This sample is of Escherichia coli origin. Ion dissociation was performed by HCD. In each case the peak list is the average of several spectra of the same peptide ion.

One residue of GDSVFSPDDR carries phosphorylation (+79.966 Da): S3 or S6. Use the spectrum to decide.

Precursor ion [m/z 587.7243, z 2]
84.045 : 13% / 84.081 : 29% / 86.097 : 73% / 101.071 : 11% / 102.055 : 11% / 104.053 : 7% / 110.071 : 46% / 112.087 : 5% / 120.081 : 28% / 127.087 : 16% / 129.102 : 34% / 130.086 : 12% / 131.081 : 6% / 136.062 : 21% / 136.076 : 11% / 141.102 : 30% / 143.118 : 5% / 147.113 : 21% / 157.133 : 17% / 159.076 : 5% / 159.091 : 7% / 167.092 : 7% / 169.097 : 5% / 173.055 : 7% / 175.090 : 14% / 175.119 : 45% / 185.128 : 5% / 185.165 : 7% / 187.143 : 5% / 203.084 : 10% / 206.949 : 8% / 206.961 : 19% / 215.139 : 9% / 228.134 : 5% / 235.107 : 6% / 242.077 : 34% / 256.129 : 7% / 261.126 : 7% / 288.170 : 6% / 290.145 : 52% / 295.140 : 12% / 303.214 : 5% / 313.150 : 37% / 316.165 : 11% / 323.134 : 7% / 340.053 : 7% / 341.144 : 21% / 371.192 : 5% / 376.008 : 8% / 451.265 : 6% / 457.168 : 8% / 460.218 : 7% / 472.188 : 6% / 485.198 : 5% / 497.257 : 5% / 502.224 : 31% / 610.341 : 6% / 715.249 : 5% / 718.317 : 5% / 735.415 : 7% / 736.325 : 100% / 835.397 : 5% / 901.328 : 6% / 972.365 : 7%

Compatible with b3 at 340.053, y6 at 736.325 and y7 at 835.397: S3. Not compatible: S6. site: S3 | peptide: GDS(+79.97)VFSPDDR.

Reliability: secure
Ion assignments: 175.12 = y1, 290.15 = y2, 502.22 = y4, 736.33 = y6, 835.40 = y7, 173.06 = b2, 340.05 = b3, 485.20 = y4-NH3, 718.32 = y6-H2O, 242.08 = b3-H3PO4, 341.14 = b4-H3PO4, 112.09 = immonium R-NH3, 120.08 = immonium F